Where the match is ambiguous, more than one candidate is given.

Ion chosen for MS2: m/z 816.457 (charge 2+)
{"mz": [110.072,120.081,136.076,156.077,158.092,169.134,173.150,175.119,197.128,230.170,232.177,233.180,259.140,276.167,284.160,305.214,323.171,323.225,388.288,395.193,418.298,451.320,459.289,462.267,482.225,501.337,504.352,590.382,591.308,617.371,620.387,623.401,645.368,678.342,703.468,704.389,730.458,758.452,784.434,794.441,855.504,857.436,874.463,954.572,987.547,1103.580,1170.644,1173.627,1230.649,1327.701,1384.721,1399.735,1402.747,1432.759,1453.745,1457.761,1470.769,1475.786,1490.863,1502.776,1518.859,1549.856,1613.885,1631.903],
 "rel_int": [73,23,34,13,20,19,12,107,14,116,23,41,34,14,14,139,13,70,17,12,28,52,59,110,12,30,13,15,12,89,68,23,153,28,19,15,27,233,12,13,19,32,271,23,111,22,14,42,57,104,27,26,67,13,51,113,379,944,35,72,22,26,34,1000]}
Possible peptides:
1. [+304.2071]-PGWLPVSESVTR [99%]
Modifications: a TMTpro tag on the N-terminus; Monoisotopic mass: 1630.9003 Da; Share of listed intensity explained: 49%; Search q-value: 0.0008; From protein: Titin (TTN, A0A9F5I8Y1); Residues: 29171-29182; Precursor neutral mass: 1630.899 Da
Fragment annotation:
158.092	y1-NH3
175.119	y1
259.140	y2-NH3
276.167	y2
284.160	int PVS
305.214	cleaved tag
459.289	b2
462.267	y4
591.308	y5
617.371	a3
645.368	b3
678.342	y6
730.458	a4
758.452	b4
855.504	b5
857.436	y8-NH3
874.463	y8
954.572	b6
987.547	y9
1170.644	b8
1173.627	y10
1230.649	y11
1631.903	p

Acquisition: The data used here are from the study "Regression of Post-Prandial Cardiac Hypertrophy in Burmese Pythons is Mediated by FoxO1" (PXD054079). Source organism: Python bivittatus. Enzyme: trypsin. The instrument in this experiment was Q Exactive HF-X. Fragments with a clear isotope pattern were recalculated as singly charged ions.